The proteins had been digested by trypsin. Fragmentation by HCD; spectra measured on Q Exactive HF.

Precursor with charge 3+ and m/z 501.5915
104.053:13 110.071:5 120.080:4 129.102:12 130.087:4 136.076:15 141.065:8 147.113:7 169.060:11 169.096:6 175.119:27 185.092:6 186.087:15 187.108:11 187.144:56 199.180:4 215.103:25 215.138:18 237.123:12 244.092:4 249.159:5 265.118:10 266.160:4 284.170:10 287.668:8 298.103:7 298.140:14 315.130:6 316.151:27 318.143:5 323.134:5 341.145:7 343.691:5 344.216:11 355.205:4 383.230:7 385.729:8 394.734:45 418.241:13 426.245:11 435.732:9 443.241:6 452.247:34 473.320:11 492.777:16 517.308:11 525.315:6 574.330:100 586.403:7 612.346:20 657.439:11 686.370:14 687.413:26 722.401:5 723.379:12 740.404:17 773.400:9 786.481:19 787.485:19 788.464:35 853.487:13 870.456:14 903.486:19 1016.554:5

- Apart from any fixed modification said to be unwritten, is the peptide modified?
  The answer is no.

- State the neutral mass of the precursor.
  (m/z − 1.00728) × 3 = 1501.753 Da.

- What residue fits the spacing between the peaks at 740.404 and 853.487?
  That is a gap of 113.083, so it matches leucine or isoleucine (L/I) (residue mass 113.084).

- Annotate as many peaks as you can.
  - y1, 147.113
- y2, 284.170
- y3, 355.205
- y4, 426.245
- y5, 525.315
- y6, 612.346
- y7, 740.404
- y8, 853.487
- y9, 1016.554
- b2, 186.087
- b3, 315.130
- y1-H2O, 129.102
- y1-NH3, 130.087
- y2-H2O, 266.160
- y7-NH3, 723.379
- y8-H2O++, 418.241
- b2-NH3, 169.060
- b3-NH3, 298.103
- H immonium, 110.071
- Y immonium, 136.076

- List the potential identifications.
  ANEATYLQSVAAHK (prob. 99%)

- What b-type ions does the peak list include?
  b2 and b3.

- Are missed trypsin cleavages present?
  Missed cleavages: none.

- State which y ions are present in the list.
  y1, y2, y3, y4, y5, y6, y7, y8 and y9.

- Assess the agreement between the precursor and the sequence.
  Referenced to the computed m/z of 501.5914, the error is +0.1 ppm.